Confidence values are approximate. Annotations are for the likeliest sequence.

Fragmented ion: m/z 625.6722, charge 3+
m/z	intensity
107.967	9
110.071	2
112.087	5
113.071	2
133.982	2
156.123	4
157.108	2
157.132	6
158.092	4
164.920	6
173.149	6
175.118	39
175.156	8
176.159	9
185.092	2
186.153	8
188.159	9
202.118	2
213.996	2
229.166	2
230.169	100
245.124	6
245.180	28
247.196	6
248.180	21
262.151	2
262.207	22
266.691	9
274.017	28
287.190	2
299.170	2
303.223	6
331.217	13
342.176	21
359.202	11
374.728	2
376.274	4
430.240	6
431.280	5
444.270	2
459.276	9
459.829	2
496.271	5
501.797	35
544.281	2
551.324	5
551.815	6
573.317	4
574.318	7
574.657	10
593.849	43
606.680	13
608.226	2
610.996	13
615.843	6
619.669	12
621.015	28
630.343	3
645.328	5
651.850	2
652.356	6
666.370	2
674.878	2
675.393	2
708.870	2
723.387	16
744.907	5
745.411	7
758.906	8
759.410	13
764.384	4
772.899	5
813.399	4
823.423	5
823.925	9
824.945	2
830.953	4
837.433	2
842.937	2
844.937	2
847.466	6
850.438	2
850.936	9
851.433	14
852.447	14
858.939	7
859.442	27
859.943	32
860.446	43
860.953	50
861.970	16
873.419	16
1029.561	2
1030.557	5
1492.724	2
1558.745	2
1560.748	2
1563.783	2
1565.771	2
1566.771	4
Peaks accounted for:
| m/z | ion |
|---|---|
| 175.118 | y1 +R |
| 262.151 | y2 +S |
| 359.202 | y3 +P |
| 430.240 | y4 +A |
| 544.281 | y5 +N |
| 645.328 | y6 +T |
| 501.797 | y7 2+ +K(tmt) |
| 651.850 | y10 2+ +GQD |
| 708.870 | y11 2+ +N |
| 772.899 | y12 2+ +Q |
| 331.217 | b1 +(tmt)-T |
| 459.276 | b2 +Q |
| 573.317 | b3 +N |
| 630.343 | b4 +G |
| 873.419 | b6 +QD |
| 615.843 | b7 2+ +K(tmt) |
| 666.370 | b8 2+ +T |
| 723.387 | b9 2+ +N |
| 758.906 | b10 2+ +A |
| 157.108 | y1-H2O |
| 158.092 | y1-NH3 |
| 245.124 | y2-NH3 |
| 342.176 | y3-NH3 |
| 764.384 | y12-NH3 2+ |
| 303.223 | a1 |
| 431.280 | a2 |
| 619.669 | prec-H2O 3+ |
| 112.087 | immonium R-NH3 |
| 230.169 | whole tag |
| 759.410 | b10 2+ isotope |
Likeliest peptide: (tmt)-TQNGQDK(tmt)TNAPSR
Est. probability: 0.99
Next best: n/a
Modifications: a TMT 6/10/11-plex tag on the N-terminus and a TMT 6/10/11-plex tag on K7 | Formula: C71[13C]8H133N23[15N]2O27 | Theoretical neutral mass: 1874.0012 Da | Error: -3.4 ppm | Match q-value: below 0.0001 | Protein's organism: Mus musculus | Residues the ladder does not order: Q5-D6

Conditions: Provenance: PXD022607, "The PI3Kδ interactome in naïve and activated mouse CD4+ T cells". The sample was sourced from Mus musculus. Sample conditions: material: CD4+ T cell blasts; extract: streptavidin affinity purification; mixed: p110δ-AviTag vs control pull-down, unstimulated vs TCR-stimulated. The protease used was trypsin. Spectra from Q Exactive Plus, fragmentation method HCD.